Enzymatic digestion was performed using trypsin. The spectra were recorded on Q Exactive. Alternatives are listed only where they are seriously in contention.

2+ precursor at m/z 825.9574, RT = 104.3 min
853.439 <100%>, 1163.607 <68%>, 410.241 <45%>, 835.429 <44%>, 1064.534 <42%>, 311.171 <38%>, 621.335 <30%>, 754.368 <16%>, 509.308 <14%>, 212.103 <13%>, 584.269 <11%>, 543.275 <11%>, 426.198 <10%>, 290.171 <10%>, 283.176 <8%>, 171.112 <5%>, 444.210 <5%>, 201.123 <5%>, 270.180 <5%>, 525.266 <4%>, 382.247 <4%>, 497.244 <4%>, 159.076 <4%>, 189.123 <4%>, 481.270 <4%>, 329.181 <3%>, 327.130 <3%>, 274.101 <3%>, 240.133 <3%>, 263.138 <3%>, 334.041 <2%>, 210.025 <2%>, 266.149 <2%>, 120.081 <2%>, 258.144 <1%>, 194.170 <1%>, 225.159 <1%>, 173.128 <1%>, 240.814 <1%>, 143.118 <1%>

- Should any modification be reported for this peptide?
  No, none.

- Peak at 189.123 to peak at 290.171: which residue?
  The difference is 101.048, which corresponds to threonine (T), residue mass 101.048.

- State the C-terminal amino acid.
  Leucine or isoleucine, i.e. L/I.

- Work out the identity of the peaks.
  143.12 a2
159.08 int(SA)
171.11 b2
173.13 int(VT-28)
189.12 y2
201.12 int(VT)
212.10 int(PN)
240.13 int(AVS-18)
258.14 int(AVS)
270.18 b3
274.10 int(SAD)
290.17 y3
311.17 int(PNV)
327.13 int(DPN)
329.18 int(AVSA)
410.24 b5-18
426.20 int(DPNV)
509.31 int(PNVVV)
525.27 b6-18
543.28 b6
621.34 int(PNVPNV)
754.37 b8
835.43 b9-18
853.44 b9
1064.53 b11
1163.61 b12

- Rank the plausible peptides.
  1) VAVSADPNVPNVVVTGL (99%)